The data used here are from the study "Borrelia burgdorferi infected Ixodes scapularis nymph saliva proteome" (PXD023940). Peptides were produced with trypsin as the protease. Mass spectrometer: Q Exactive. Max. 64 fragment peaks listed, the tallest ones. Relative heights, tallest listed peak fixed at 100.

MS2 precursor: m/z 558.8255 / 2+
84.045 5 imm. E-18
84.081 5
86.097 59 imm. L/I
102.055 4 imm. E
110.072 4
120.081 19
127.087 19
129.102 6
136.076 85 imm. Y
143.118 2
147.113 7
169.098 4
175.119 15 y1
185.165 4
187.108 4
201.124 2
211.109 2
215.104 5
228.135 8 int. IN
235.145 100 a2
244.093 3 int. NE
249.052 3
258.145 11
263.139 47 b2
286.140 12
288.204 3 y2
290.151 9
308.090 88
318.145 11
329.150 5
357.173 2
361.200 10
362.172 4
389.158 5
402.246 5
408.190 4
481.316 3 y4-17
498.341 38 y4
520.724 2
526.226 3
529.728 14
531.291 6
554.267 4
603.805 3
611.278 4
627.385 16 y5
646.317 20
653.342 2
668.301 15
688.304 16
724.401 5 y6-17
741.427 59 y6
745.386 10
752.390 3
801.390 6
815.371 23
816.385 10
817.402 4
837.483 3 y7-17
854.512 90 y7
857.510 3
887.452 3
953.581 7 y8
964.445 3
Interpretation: YVINEPLIR
Conf.: 99%
Calculated mass: 1115.6339 Da; Intensity explained: 58%; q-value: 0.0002; Neutral mass: 1115.636 Da; Stretches of unproven order: P6-L7